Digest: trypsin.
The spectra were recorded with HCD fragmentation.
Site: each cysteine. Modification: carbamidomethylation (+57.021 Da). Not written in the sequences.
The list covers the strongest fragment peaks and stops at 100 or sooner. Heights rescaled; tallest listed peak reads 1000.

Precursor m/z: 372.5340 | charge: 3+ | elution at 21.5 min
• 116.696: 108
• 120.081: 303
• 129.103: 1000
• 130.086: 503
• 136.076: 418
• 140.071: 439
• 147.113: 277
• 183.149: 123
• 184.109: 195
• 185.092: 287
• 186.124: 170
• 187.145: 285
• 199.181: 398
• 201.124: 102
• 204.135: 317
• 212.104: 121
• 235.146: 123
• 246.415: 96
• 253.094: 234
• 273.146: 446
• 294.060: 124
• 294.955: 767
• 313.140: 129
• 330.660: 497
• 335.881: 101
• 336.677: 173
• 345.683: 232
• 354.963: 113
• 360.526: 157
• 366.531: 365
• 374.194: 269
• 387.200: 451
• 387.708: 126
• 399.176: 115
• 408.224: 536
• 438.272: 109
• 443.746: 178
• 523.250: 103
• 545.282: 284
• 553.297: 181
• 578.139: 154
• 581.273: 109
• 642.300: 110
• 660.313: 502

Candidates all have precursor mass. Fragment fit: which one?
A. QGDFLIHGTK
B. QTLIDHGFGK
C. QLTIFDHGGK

Answer: B

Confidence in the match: very strong
Fragment matches: F immonium = 120.08 | y1-H2O = 129.10 | y1-NH3 = 130.09 | y1 = 147.11 | y2-H2O = 186.12 | y2 = 204.14 | b2-H2O = 212.10 | internal DH = 253.09 | y5 2+ = 273.15 | y6 2+ = 330.66 | b6-H2O 2+ = 345.68 | prec-H2O 3+ = 366.53 | b7-H2O 2+ = 374.19 | y7 2+ = 387.20 | internal HGFG = 399.18 | y4 = 408.22 | b4-H2O = 438.27 | y8 2+ = 443.75 | y5 = 545.28 | b5-H2O = 553.30 | y6-H2O = 642.30 | y6 = 660.31